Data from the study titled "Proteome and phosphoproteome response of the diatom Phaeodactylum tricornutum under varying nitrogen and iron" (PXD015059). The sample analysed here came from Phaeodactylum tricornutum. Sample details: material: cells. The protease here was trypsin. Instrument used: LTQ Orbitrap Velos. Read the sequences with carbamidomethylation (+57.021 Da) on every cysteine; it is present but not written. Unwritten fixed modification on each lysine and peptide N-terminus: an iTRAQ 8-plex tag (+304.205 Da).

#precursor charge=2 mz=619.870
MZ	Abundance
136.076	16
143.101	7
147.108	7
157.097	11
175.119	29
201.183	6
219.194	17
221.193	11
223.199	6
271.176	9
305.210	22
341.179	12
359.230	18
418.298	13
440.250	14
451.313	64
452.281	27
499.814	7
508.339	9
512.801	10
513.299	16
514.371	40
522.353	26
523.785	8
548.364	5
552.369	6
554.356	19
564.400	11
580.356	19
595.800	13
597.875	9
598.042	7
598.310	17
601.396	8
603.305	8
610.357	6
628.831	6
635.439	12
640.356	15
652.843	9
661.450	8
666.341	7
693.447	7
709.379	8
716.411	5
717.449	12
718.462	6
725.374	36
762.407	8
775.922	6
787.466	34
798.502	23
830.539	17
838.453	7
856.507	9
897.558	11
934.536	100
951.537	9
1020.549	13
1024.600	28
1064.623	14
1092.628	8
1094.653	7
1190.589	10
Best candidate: FASDIIIR
Conf.: 0.98
Competing matches: none close
Modifications: only the fixed ones | Chemical formula: C50[13C]7H95N14[15N]O15 | Bond coverage: 6 of 7 | Protein: Zeaxanthin epoxidase (ZEP3, B7FUR7) | Position in protein: 429-436
Fragment ions:
mz,ion
175.119,y1+
271.176,y2-NH3+
305.210,tag ion
452.281,b1+
514.371,y4+
610.357,b3+
725.374,b4+
787.466,y7+
838.453,b5+
951.537,b6+
1064.623,b7+